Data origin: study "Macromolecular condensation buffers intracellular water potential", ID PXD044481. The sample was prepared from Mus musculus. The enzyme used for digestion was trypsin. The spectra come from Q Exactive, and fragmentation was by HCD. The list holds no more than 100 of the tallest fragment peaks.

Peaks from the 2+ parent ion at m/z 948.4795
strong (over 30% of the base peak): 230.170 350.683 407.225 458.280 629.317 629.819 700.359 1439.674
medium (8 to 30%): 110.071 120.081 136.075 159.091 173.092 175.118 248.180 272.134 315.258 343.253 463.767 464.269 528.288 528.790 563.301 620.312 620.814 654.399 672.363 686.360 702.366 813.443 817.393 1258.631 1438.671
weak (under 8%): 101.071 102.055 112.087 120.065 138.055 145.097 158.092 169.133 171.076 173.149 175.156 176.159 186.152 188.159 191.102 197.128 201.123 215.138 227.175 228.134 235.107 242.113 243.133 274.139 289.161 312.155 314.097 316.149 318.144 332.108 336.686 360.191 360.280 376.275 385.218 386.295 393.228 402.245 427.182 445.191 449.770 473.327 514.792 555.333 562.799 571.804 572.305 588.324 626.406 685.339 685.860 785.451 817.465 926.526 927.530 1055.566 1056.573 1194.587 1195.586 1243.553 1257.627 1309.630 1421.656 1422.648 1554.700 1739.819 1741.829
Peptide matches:
1. (+229.16)-IDPVYFDDNWLNR - 0.99
Modifications: a TMT 6/10/11-plex tag on the N-terminus | Elemental formula: C85[13C]4H127N20[15N]O25 | Monoisotopic mass: 1894.9417 Da | Bonds covered: 11 of 12 | Observed mass: 1894.944 Da
Fragment assignments: 112.087 is immonium R-17 | 120.081 is immonium F | 136.075 is immonium Y | 158.092 is y1-17 | 159.091 is immonium W | 175.118 is y1 | 230.170 is intact tag | 272.134 is y2-17 | 289.161 is y2 | 312.155 is int DPV | 315.258 is a1 | 343.253 is b1 | 360.191 is int PVY | 385.218 is y3-17 | 402.245 is y3 | 458.280 is b2 | 555.333 is b3 | 588.324 is y4 | 626.406 is a4 | 654.399 is b4 | 685.339 is y5-17 | 702.366 is y5 | 817.393 is y6 | 817.465 is b5 | 1194.587 is b8 | 1195.586 is b8+i | 1421.656 is y11-17 | 1422.648 is y11-17+i | 1438.671 is y11